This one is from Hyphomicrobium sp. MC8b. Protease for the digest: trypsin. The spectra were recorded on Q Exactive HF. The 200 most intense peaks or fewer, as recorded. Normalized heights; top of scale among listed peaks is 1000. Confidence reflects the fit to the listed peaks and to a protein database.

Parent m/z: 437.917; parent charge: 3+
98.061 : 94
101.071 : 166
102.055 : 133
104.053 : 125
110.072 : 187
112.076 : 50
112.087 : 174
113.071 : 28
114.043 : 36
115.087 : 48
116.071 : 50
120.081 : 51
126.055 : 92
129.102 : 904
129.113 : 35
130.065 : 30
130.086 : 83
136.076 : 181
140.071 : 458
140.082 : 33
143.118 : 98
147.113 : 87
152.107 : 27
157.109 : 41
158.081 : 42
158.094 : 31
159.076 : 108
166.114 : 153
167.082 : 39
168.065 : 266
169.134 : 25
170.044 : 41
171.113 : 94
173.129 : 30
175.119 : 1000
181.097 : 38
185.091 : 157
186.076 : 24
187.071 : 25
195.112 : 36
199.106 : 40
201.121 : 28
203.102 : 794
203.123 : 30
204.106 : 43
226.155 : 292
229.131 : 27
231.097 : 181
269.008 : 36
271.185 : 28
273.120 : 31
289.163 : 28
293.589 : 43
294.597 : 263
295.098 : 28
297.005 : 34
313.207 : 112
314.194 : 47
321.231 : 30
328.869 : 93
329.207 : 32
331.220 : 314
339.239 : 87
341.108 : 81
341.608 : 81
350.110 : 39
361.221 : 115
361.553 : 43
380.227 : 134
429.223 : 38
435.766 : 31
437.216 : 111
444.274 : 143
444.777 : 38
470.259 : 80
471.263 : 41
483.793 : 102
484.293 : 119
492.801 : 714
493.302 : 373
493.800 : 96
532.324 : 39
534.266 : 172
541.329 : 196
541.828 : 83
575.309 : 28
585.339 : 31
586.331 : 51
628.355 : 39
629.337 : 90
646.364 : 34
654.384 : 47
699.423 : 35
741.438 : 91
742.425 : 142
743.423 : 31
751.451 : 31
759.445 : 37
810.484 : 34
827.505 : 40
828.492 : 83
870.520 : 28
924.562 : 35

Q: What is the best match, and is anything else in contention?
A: TEPPKLSLDRR, confident, 99%

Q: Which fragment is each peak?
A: y1 (175.119), a2 (203.102), y8^2 (492.801), y8^2 isotope (493.302), y2 (331.220), PK internal (226.155), y9^2 (541.329), b2 (231.097), R-17 immonium (112.087), y2^2 (166.114), y7^2 (444.274), y6-17 (742.425), y6^2 (380.227), E immonium (102.055), y8-18^2 isotope (484.293), y9^3 (361.221), y2-18 (313.207), y8-18^2 (483.793), y8^2 2nd isotope (493.800), y8^3 (328.869), y6-18 (741.438), y5-17 (629.337), PKL internal (339.239), y9^2 isotope (541.828), y2-17 (314.194), PKLSLD internal (654.384), y9^3 isotope (361.553), a2 isotope (204.106), y1-18 (157.109), y9-18^2 (532.324), y5-18 (628.355), y3-17 (429.223), y7^2 isotope (444.777), y6 (759.445), PP internal (195.112), R immonium (129.113), y5 (646.364), y8^3 isotope (329.207), y1-17 (158.094), y6-17 isotope (743.423), LS-28 internal (173.129), y7-17 (870.520), LS internal (201.121)